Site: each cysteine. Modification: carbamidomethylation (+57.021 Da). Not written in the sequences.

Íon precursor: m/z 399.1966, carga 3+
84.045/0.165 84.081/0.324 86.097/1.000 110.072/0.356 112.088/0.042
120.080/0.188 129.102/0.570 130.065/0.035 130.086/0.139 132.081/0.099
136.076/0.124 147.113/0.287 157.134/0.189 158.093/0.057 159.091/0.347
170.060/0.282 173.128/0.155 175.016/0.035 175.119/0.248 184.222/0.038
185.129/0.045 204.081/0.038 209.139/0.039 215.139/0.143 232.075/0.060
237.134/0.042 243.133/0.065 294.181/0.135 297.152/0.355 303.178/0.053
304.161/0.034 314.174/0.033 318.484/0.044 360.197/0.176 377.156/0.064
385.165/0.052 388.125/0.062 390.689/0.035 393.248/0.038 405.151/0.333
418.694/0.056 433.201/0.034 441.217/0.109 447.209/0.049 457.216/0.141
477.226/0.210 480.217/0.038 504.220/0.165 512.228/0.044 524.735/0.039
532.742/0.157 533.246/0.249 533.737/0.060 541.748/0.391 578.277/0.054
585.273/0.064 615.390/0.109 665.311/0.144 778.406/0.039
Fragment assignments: {"175.119": "y1", "303.178": "y3", "360.197": "y4", "385.165": "y7^2+", "477.226": "y9^2+", "541.748": "y10^2+", "243.133": "b2", "314.174": "b3", "418.694": "b7^2+", "447.209": "b8^2+", "158.093": "y1-NH3", "457.216": "y5-NH3", "433.201": "y8-NH3^2+", "532.742": "y10-H2O^2+", "215.139": "a2", "84.045": "imm(E-H2O)", "84.081": "imm(K-NH3)", "86.097": "imm(L/I)", "112.088": "imm(R-NH3)"}
Peptide candidates:
- LEALKENGGAR with a calcium ion in place of two protons (+37.947 Da); the site is not settled [90%]
Measured neutral mass: 1194.568 Da

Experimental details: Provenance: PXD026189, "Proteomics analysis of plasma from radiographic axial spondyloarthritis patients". The specimen is from Homo sapiens. Recorded for this sample: material: depleted plasma; treatment: adalimumab; clinical group: axial spondyloarthritis, non-responder. Digestion of the proteins employed trypsin. Instrument used: Q Exactive HF.